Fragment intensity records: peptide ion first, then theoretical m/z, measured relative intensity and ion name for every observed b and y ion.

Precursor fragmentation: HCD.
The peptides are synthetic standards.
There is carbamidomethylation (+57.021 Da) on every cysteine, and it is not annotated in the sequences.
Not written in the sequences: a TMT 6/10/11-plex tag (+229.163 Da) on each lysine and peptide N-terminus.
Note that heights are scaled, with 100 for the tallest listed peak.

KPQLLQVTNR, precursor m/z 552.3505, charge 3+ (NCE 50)
175.119	86	y(1)
289.162	14	y(2)
294.218	31	b(1)²⁺
342.744	8	b(2)²⁺
390.210	17	y(3)
406.773	100	b(3)²⁺
463.315	49	b(4)²⁺
489.278	16	y(4)
519.857	16	b(5)²⁺
583.887	6	b(6)²⁺
587.428	31	b(1)
617.337	16	y(5)
730.421	15	y(6)
812.539	11	b(3)
843.505	11	y(7)
925.624	5	b(4)
971.563	6	y(8)
1068.616	25	y(9)

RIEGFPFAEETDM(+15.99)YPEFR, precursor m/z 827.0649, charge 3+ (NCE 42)
175.119	33	y(1)
193.639	7	b(1)²⁺
274.645	4	y(4)²⁺
314.703	17	b(3)²⁺
322.187	71	y(2)
343.213	23	b(4)²⁺
386.271	15	b(1)
416.748	48	b(5)²⁺
451.230	4	y(3)
465.274	100	b(6)²⁺
499.355	2	b(2)
538.808	52	b(7)²⁺
548.283	45	y(4)
574.327	28	b(8)²⁺
628.398	14	b(3)
638.848	22	b(9)²⁺
685.419	15	b(4)
703.369	9	b(10)²⁺
711.346	19	y(5)
753.893	2	b(11)²⁺
811.407	13	b(12)²⁺
832.488	40	b(5)
858.381	4	y(6)
1074.456	2	y(8)
1076.609	6	b(7)
1147.646	3	b(8)
1276.689	2	b(9)
1621.806	2	b(12)

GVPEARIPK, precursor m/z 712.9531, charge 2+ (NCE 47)
287.192	100	b(1)
376.276	21	y(1)
386.260	81	b(2)
407.279	5	y(5)²⁺
420.250	10	b(6)²⁺
473.328	92	y(2)
483.313	2	b(3)
520.327	2	y(7)²⁺
586.413	8	y(3)
612.355	17	b(4)
683.393	10	b(5)
742.514	2	y(4)
813.551	13	y(5)
839.494	8	b(6)
952.578	1	b(7)
1039.646	8	y(7)

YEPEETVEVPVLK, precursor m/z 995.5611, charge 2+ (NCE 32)
376.276	34	y(1)
393.234	24	b(1)
489.360	24	y(2)
522.276	78	b(2)
588.428	2	y(3)
619.329	2	b(3)
685.481	100	y(4)
748.371	10	b(4)
784.549	18	y(5)
877.414	15	b(5)
913.592	13	y(6)
978.462	11	b(6)
1012.660	6	y(7)
1077.530	10	b(7)
1113.708	8	y(8)
1206.573	33	b(8)
1242.751	4	y(9)
1305.641	35	b(9)
1371.793	1	y(10)
1402.694	1	b(10)
1468.846	22	y(11)
1501.762	4	b(11)
1597.889	4	y(12)
1614.846	3	b(12)

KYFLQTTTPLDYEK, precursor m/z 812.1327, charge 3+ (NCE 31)
294.218	6	b(1)²⁺
375.749	15	b(2)²⁺
376.276	78	y(1)
449.284	30	b(3)²⁺
497.276	49	y(6)²⁺
505.318	34	y(2)
505.826	36	b(4)²⁺
547.800	12	y(7)²⁺
569.855	89	b(5)²⁺
587.428	10	b(1)
620.379	68	b(6)²⁺
668.382	74	y(3)
670.903	70	b(7)²⁺
721.426	81	b(8)²⁺
750.491	7	b(2)
783.409	59	y(4)
826.495	8	b(10)²⁺
884.008	13	b(11)²⁺
896.493	19	y(5)
993.545	100	y(6)
1010.644	10	b(4)
1094.593	13	y(7)
1138.703	14	b(5)
1195.641	11	y(8)
1239.750	7	b(6)
1340.798	6	b(7)

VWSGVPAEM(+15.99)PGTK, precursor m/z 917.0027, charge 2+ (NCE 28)
329.239	54	b(1)
376.276	15	y(1)
477.323	4	y(2)
515.318	17	b(2)
534.345	1	y(3)
538.286	8	y(8)²⁺
602.350	14	b(3)
631.398	48	y(4)
659.371	20	b(4)
752.887	5	y(12)²⁺
758.440	100	b(5)
778.433	10	y(5)
855.493	1	b(6)
907.476	5	y(6)
926.530	4	b(7)
978.513	2	y(7)
1055.572	12	b(8)
1075.566	50	y(8)
1174.634	2	y(9)
1202.608	10	b(9)
1231.655	5	y(10)
1318.687	5	y(11)
1457.730	1	b(12)
1504.767	8	y(12)

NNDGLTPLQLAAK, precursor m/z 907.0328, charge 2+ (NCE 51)
344.213	38	b(1)
376.276	29	y(1)
447.313	17	y(2)
458.256	22	b(2)
518.350	14	y(3)
573.283	100	b(3)
630.304	68	b(4)
631.434	7	y(4)
743.389	26	b(5)
759.493	2	y(5)
844.436	11	b(6)
969.629	2	y(7)
1054.573	2	b(8)

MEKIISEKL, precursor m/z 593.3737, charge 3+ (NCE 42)
132.102	5	y(1)
361.211	45	b(1)
424.259	64	b(3)²⁺
480.801	64	b(4)²⁺
489.360	61	y(2)
490.253	61	b(2)
537.343	44	b(5)²⁺
580.859	15	b(6)²⁺
618.402	21	y(3)
644.934	19	y(7)²⁺
645.381	15	b(7)²⁺
705.434	100	y(4)
818.518	60	y(5)
847.511	14	b(3)
931.603	20	y(6)
960.595	16	b(4)
1073.679	8	b(5)
1160.711	8	b(6)